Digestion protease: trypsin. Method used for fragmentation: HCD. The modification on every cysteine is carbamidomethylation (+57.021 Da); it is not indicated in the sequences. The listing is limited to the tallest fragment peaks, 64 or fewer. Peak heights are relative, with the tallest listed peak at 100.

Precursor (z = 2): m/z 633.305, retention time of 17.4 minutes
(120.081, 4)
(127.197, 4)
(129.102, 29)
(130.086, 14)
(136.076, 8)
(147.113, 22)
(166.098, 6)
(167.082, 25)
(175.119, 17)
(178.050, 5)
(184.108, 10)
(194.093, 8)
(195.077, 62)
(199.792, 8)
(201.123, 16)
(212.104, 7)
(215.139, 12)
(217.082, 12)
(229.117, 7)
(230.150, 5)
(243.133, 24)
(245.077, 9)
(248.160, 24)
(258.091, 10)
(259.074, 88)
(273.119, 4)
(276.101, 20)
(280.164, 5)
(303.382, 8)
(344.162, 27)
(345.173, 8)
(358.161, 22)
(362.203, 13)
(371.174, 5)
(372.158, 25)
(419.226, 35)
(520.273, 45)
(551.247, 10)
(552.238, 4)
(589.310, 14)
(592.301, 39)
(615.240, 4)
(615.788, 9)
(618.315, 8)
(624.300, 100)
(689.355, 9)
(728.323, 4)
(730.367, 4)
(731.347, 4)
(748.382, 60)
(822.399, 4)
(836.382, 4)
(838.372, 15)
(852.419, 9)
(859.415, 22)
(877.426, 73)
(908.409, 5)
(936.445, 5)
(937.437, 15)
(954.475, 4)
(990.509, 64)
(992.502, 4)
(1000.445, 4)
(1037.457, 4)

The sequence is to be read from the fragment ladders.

The precursor appears at m/z 633.305 with charge 2+; its neutral mass is 1264.595 Da.

Take water plus a proton (19.018) as the start and read the y series from the C-terminus:
y1 147.113: +128.095 = K
y2 248.160: +101.047 = T
y3 362.203: +114.043 = N
y4 419.226: +57.023 = G
y5 520.273: +101.047 = T
y7 748.382: +228.109 = perhaps D + L/I, or E + V, or M + P (order unknown)
y8 877.426: +129.044 = E
y9 990.509: +113.083 = L/I
Whole peptide (MH+) minus the last y ion: 275.09 = perhaps M(+15.99) + Q (order unknown)

Sequence with mass gaps: {275.09}LE{228.109}TGNTK. Each L may be isoleucine.

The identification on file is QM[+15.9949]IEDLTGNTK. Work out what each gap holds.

Gap 275.09 -> QM[+15.9949] (275.094)
Gap 228.109 -> DL (228.111)
Its calculated mass is 1264.597 Da, and the precursor gives 1264.595.

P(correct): 0.99
Explained peaks: [(624.30, "precursor-H2O^2"), (259.07, "b2-NH3"), (877.43, "y8"), (990.51, "y9"), (748.38, "y7"), (520.27, "y5"), (419.23, "y4"), (129.10, "y1-H2O"), (372.16, "b3-NH3"), (243.13, "internal IE"), (248.16, "y2"), (358.16, "internal IED"), (147.11, "y1"), (859.42, "y8-H2O"), (276.10, "b2"), (201.12, "internal DL-CO"), (130.09, "y1-NH3"), (362.20, "y3"), (215.14, "internal LT"), (217.08, "internal ED-CO"), (258.09, "b2-H2O"), (245.08, "internal ED"), (345.17, "y3-NH3"), (212.10, "b2-CH4SO"), (229.12, "internal DL"), (371.17, "b3-H2O"), (230.15, "y2-H2O"), (728.32, "b6-H2O"), (615.24, "b5-H2O"), (273.12, "internal TGN"), (1000.45, "b9-H2O"), (730.37, "y7-H2O")]